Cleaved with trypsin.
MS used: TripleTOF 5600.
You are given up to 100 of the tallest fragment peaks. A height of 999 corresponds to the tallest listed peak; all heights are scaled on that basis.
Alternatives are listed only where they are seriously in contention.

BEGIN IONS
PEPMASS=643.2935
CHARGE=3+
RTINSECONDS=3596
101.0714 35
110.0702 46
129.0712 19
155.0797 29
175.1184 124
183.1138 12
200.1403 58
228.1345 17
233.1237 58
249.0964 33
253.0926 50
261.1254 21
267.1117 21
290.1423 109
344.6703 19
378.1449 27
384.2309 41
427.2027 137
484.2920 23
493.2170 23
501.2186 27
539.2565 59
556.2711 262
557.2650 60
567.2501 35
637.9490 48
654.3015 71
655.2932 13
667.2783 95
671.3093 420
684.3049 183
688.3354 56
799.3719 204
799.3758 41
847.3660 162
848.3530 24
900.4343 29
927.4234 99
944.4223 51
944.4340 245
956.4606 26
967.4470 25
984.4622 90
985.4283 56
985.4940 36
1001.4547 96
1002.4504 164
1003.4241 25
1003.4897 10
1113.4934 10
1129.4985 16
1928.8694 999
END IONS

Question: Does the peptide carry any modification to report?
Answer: Modifications to report: none.

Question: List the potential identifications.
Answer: {"NLRGDDQQGPYQEHDR": "99%"}

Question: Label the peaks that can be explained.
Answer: 101.0714 = immonium Q | 110.0702 = immonium H | 155.0797 = int(GP) | 175.1184 = y1 | 200.1403 = a2 | 228.1345 = b2 | 253.0926 = int(HD) | 290.1423 = y2 | 384.2309 = b3 | 427.2027 = y3 | 501.2186 = y8^2+ | 539.2565 = b5-NH3 | 667.2783 = y5-NH3 | 671.3093 = b6 | 684.3049 = y5 | 799.3719 = b7 | 847.3660 = y6 | 927.4234 = b8 | 944.4223 = y7 | 984.4622 = b9 | 1001.4547 = y8 | 1129.4985 = y9